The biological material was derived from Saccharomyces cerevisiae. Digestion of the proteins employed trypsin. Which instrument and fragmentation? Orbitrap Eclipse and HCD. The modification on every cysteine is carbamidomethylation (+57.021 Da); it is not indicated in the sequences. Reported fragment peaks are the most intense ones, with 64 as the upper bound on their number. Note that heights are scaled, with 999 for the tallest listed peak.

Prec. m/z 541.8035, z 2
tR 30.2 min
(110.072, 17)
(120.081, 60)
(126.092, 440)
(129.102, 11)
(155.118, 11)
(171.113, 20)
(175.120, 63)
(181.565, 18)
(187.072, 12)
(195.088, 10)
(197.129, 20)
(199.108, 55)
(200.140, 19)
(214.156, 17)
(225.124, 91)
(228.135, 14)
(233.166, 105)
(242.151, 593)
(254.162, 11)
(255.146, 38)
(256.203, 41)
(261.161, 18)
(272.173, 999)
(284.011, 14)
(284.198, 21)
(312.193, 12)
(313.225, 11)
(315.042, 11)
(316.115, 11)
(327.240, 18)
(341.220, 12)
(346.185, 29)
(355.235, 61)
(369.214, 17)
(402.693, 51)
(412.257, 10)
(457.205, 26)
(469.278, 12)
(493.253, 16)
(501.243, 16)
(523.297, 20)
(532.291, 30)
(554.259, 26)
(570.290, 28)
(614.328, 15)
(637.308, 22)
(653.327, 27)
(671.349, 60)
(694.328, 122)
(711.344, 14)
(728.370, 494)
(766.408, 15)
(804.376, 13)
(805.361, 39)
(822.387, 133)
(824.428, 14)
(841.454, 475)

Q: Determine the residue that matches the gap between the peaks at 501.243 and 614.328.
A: For a gap of 113.085, the match is leucine or isoleucine (L/I), with residue mass 113.084.

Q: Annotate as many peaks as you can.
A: y1 175.120; y2 272.173; y4 501.243; y5 614.328; y6 671.349; y7 728.370; y8 841.454; b2 242.151; b3 355.235; b4 412.257; b5 469.278; y2-H2O 254.162; y2-NH3 255.146; y7-NH3 711.344; y8-NH3 824.428; b2-NH3 225.124; a2 214.156; a3 327.240; IG internal 171.113; LN-CO internal 200.140; LN internal 228.135; K[Acetyl]I-CO internal 256.203; K[Acetyl]I internal 284.198; K[Acetyl]IG internal 341.220; K(ac)-NH3 immonium 126.092

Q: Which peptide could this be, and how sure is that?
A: AK[Acetyl]IGGLNDPR (95%)

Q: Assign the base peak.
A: m/z 272.173 is labelled y2, which refers to the last 2 residues (PR), charge 1+.